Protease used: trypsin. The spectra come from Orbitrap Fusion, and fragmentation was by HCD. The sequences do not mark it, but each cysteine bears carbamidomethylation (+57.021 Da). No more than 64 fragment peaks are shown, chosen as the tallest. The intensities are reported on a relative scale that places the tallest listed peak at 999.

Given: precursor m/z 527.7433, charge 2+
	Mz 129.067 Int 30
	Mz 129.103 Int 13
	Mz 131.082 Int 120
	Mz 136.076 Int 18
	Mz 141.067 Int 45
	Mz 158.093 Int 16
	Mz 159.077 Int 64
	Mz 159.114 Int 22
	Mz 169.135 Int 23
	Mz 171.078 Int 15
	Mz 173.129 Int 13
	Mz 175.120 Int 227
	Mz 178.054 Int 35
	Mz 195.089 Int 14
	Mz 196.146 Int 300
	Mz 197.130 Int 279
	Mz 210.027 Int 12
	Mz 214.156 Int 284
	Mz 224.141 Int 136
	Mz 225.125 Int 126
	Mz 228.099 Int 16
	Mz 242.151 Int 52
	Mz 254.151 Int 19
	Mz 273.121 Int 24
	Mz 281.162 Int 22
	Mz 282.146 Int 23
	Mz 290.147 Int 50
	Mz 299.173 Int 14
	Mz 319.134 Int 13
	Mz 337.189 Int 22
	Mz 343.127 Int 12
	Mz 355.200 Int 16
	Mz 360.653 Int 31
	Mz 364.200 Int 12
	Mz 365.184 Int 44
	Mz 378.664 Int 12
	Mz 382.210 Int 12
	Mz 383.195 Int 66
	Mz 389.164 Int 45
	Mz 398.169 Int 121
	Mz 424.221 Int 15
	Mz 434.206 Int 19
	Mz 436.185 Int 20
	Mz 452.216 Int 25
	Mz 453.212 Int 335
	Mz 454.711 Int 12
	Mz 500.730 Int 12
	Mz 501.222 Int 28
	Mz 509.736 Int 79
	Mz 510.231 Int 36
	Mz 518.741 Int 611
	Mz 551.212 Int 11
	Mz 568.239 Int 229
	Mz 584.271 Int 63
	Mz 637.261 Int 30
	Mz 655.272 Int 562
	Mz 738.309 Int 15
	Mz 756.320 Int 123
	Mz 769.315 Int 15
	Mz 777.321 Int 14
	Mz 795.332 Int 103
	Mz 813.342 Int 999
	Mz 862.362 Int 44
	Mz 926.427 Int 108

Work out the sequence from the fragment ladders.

The precursor is at m/z 527.7433, its charge is 2+, and its neutral mass is 1053.472 Da.

With water plus a proton (19.018) as the starting point, the y ladder from the C-terminus reads:
y1 175.120: +156.102 = R
y2 290.147: +115.027 = D
y3 453.212: +163.065 = Y
y4 568.239: +115.027 = D
y5 655.272: +87.033 = S
y6 756.320: +101.048 = T
y7 813.342: +57.022 = G
y8 926.427: +113.085 = L/I
Last y -> MH+ (whole peptide): 128.05 = Q

b ions: N-terminus first, starting mass one proton (1.007):
b2 242.151: +241.144 = a gap that could be L/I + Q
b3 299.173: +57.022 = G

The spectrum matches QLGTSDYDR, whose calculated mass is 1053.473 Da. Caveat: nothing in these steps tells L from I.

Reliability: very strong
Labelled peaks: 813.342 -> y7, 518.741 -> precursor-H2O 2+, 655.272 -> y5, 453.212 -> y3, 214.156 -> a2, 568.239 -> y4, 175.120 -> y1, 224.141 -> b2-H2O, 225.125 -> b2-NH3, 756.320 -> y6, 398.169 -> y7-H2O 2+, 131.082 -> int. GT-CO, 926.427 -> y8, 795.332 -> y7-H2O, 383.195 -> b4-NH3, 159.077 -> int. GT, 584.271 -> b6-H2O, 242.151 -> b2, 290.147 -> y2, 141.067 -> int. GT-H2O, 862.362 -> b8-H2O, 637.261 -> y5-H2O, 273.121 -> y2-NH3, 282.146 -> b3-NH3, 281.162 -> b3-H2O, 436.185 -> y3-NH3, 136.076 -> imm Y, 158.093 -> y1-NH3, 738.309 -> y6-H2O, 299.173 -> b3, 319.134 -> y5-H2O 2+, 382.210 -> b4-H2O, 454.711 -> y8-H2O 2+, 378.664 -> y6 2+, 551.212 -> y4-NH3